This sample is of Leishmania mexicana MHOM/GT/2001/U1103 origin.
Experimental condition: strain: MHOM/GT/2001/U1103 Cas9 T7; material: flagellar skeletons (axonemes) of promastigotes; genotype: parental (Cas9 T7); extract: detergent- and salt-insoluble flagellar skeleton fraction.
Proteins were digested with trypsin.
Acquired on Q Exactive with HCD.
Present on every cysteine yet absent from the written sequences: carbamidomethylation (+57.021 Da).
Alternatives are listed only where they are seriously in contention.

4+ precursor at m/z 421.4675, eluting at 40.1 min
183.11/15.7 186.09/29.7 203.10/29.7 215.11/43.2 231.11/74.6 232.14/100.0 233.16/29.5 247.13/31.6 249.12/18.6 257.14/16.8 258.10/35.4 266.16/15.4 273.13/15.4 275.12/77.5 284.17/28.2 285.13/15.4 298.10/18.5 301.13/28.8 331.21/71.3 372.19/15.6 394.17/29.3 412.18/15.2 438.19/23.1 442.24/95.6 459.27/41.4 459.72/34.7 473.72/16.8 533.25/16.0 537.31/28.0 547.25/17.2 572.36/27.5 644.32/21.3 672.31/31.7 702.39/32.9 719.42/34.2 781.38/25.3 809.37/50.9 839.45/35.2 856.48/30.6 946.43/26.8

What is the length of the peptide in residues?
Peptide length = 13 residues.

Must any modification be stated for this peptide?
No, none.

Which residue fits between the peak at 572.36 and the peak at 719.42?
The difference is 147.06, which corresponds to phenylalanine (F), residue mass 147.07.

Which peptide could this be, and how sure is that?
EFLYHHHFLQVGR 99%

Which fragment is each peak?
[(215.11, "y2-NH3"), (232.14, "y2"), (247.13, "internal-HH-CO"), (249.12, "a2"), (257.14, "internal-HF-CO"), (273.13, "internal-YH-CO"), (275.12, "internal-HH"), (285.13, "internal-HF"), (301.13, "internal-YH"), (331.21, "y3"), (372.19, "b3-H2O"), (412.18, "internal-HHH"), (438.19, "internal-YHH"), (442.24, "y4-NH3"), (459.27, "y4"), (473.72, "b7-H2O^2+"), (547.25, "b8-H2O^2+"), (572.36, "y5"), (672.31, "b5-H2O"), (702.39, "y6-NH3"), (719.42, "y6"), (809.37, "b6-H2O"), (839.45, "y7-NH3"), (856.48, "y7"), (946.43, "b7-H2O")]